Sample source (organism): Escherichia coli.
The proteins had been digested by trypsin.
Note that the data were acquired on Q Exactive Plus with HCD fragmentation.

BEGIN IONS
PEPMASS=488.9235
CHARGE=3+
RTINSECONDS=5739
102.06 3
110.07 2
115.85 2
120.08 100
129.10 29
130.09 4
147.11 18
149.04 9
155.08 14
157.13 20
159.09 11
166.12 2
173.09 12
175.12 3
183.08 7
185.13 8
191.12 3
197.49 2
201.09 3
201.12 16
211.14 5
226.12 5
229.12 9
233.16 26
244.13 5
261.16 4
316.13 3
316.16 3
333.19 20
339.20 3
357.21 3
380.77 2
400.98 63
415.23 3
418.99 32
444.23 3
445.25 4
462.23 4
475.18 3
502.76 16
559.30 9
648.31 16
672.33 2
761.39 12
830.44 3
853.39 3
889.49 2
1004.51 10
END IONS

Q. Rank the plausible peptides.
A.
- EAFIDKIWEWK | firm

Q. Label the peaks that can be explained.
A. 102.06: a1 | 120.08: Imm-F | 129.10: y1-H2O | 130.09: y1-NH3 | 147.11: y1 | 159.09: Imm-W | 173.09: a2 | 183.08: b2-H2O | 201.09: b2 | 201.12: internal ID-CO | 229.12: internal ID | 233.16: internal FI-CO | 244.13: internal DK | 261.16: internal FI | 316.13: internal WE | 316.16: y2-NH3 | 333.19: y2 | 357.21: internal IDK | 444.23: y3-H2O | 445.25: y6++ | 462.23: y3 | 502.76: y7++ | 559.30: y8++ | 648.31: y4 | 761.39: y5 | 889.49: y6 | 1004.51: y7

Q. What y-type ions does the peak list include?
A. y1, y2, y3, y4, y5, y6, y7 and y8.

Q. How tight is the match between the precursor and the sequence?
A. Calculated m/z: 488.9222; error: +2.6 ppm.